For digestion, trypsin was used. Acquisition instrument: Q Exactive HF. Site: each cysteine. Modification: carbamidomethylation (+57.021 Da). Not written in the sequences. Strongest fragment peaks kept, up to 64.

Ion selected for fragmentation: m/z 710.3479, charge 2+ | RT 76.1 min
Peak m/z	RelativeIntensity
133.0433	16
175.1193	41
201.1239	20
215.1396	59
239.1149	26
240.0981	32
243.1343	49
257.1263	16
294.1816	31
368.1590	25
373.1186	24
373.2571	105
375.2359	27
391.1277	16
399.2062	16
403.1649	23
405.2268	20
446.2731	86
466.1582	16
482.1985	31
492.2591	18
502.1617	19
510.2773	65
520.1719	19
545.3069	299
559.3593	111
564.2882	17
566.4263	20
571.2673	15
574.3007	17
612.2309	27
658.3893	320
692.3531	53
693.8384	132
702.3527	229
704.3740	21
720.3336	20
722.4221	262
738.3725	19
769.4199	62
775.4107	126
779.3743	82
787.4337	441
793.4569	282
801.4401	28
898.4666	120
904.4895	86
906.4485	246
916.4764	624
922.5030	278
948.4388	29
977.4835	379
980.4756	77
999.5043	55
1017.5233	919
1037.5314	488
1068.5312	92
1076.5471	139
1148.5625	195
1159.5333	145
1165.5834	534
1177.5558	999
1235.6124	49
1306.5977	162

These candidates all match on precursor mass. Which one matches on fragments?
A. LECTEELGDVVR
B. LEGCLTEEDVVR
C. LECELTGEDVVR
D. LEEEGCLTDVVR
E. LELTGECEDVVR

A, i.e. LECTEELGDVVR.

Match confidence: 99%
Assignments:
mz,ion
175.1193,y1
373.2571,y3
545.3069,y5
658.3893,y6
787.4337,y7
916.4764,y8
1017.5233,y9
1177.5558,y10
1306.5977,y11
243.1343,b2
403.1649,b3
769.4199,y7-H2O
898.4666,y8-H2O
999.5043,y9-H2O
215.1396,a2
373.1186,internal ECT-H2O
391.1277,internal ECT
520.1719,internal ECTE
133.0433,imm(C(cam))